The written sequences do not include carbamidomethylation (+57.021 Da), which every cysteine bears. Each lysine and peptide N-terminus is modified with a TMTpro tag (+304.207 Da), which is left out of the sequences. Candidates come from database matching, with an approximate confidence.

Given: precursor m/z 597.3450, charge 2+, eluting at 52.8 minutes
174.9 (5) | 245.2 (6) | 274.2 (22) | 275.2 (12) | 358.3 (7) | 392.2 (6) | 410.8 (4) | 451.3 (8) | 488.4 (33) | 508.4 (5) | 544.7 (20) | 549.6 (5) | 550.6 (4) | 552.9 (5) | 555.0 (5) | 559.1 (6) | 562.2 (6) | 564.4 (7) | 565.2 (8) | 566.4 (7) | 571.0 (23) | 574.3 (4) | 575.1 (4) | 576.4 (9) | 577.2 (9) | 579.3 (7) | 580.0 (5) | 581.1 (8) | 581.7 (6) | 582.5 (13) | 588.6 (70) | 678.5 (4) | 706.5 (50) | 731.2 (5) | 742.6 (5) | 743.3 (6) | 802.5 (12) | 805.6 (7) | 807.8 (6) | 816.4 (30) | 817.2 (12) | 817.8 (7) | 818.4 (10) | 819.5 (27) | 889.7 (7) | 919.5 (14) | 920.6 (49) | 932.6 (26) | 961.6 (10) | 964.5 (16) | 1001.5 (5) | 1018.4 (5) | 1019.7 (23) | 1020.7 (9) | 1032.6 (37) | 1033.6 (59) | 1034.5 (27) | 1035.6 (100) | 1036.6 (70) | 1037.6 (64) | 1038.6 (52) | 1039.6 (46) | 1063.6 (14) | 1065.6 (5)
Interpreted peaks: 488.4: y4 | 802.5: y7 | 392.2: b1 | 706.5: b4 | 819.5: b5 | 932.6: b6 | 1019.7: b7 | 245.2: y2-NH3 | 358.3: y3-NH3 | 678.5: a4 | 588.6: prec-H2O^2+ | 1020.7: b7 isotope
Shortlist: {"SANELLSR": 0.99}
Modified residues: only the fixed ones; Theoretical neutral mass: 1192.6736 Da; Share of listed intensity explained: 24%; Bonds covered: 5 of 7; Taxon: Mus musculus; Observed mass: 1192.675 Da; Stretches of unproven order: A2-E4

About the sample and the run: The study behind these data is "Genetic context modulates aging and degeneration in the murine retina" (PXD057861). The sample analysed here came from Mus musculus. The digesting enzyme was trypsin. Recorded with CID fragmentation (instrument: Orbitrap Eclipse). The fragment scans are low resolution (about ±0.5 m/z).